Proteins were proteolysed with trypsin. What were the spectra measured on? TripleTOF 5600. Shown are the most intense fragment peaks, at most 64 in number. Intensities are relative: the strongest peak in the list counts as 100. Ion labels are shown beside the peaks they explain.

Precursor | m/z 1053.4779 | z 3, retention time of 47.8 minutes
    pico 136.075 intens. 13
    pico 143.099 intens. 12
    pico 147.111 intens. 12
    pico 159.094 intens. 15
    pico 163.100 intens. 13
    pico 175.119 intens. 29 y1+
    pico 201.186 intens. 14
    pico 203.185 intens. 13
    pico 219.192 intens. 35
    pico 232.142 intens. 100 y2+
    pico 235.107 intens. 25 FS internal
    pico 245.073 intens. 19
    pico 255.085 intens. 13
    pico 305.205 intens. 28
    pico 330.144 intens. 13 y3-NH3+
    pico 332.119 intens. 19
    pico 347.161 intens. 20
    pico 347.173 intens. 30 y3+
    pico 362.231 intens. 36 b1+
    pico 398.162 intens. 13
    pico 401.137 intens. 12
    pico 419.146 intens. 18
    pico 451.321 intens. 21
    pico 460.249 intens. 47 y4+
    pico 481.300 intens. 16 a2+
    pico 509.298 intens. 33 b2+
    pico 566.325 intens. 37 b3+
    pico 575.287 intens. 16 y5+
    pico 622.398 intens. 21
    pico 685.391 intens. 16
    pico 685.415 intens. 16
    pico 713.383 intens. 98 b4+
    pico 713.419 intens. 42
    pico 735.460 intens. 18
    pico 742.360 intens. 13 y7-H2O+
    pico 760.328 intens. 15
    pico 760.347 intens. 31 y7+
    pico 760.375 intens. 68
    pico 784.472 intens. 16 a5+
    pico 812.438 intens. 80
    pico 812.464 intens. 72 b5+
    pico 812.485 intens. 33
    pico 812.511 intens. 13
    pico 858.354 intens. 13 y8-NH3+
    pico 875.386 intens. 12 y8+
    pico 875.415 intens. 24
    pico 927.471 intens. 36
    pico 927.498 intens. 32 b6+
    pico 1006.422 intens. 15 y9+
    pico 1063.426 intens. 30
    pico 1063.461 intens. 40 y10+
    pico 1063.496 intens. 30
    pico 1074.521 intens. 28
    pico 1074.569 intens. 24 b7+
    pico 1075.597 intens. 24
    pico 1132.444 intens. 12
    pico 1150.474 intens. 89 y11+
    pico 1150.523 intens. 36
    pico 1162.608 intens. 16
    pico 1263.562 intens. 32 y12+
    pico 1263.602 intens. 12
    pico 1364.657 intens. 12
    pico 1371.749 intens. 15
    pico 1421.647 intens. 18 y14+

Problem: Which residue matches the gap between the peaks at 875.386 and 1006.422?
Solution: It works out to 131.036, which fits methionine (M) (residue mass 131.040).

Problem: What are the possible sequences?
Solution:
1. (+304.21)-GFGFVN(+0.98)FSSDESASSALSGMDGQDLN(+0.98)GR [0.95]

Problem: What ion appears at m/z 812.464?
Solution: m/z 812.464, ion b5+, the first 5 residues (GFGFV), charge 1+.